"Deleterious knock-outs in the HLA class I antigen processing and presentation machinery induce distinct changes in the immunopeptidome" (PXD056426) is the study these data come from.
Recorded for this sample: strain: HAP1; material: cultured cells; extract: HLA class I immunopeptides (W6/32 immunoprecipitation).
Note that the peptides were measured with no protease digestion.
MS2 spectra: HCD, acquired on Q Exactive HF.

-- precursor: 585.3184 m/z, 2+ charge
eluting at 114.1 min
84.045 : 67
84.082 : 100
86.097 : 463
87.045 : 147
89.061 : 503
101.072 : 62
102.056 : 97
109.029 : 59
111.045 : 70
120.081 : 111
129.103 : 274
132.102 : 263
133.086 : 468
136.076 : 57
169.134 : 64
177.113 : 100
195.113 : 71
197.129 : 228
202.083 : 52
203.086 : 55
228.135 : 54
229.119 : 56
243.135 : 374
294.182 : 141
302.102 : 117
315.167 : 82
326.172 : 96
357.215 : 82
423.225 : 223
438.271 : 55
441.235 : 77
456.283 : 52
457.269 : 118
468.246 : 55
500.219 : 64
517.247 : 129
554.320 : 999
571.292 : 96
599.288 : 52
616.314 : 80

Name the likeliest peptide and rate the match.
1. AMSNLVPPVEL, very high

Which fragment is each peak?
y1 132.10
y4 457.27
y5 554.32
b2 203.09
b5 517.25
b6 616.31
y2-H2O 243.14
b5-NH3 500.22
b6-NH3 599.29
int. VP-CO 169.13
int. PP 195.11
int. VP 197.13
int. SN 202.08
int. NL 228.14
int. VE 229.12
int. VPP 294.18
int. SNL 315.17
int. PVE 326.17
int. PPVE 423.23
immonium E-H2O 84.05
immonium L/I 86.10
immonium E 102.06

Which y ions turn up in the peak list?
y1, y4 and y5.

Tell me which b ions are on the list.
b2, b5 and b6.